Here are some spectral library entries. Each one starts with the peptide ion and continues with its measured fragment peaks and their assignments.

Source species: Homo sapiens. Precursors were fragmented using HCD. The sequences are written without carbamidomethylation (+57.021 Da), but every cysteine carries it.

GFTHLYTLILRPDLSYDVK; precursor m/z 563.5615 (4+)
(110.072,12) [H immonium]
(120.081,46) [F immonium]
(129.103,29) [y1-H2O]
(130.087,22) [y1-NH3]
(136.076,35) [Y immonium]
(147.113,45) [y1]
(177.103,46) [a2]
(187.145,13)
(199.181,12)
(228.171,10) [y2-H2O]
(239.114,31) [int(TH)]
(246.182,100) [y2]
(346.183,25)
(352.199,17) [int(THL)]
(361.209,9) [y3]
(443.204,12) [b4]
(528.295,12) [a5]
(556.289,23) [b5]
(595.359,13)
(603.331,87) [y10^2+]
(611.303,11) [y5]
(659.873,97) [y11^2+]
(683.383,11)
(708.442,9)
(716.416,36) [y12^2+]
(719.351,20) [b6]
(724.389,9) [y6]
(766.939,16) [y13^2+]
(767.442,17) [y13^2+ isotope]
(802.390,33) [b7-H2O]
(820.400,28) [b7]
(905.016,11) [y15^2+]
(905.512,15) [y15^2+ isotope]
(915.474,14) [b8-H2O]
(933.485,13) [b8]
(936.473,9) [y8]
(960.481,42)
(1073.566,45)
(1186.651,17)
(1287.705,9)
Confidence: very strong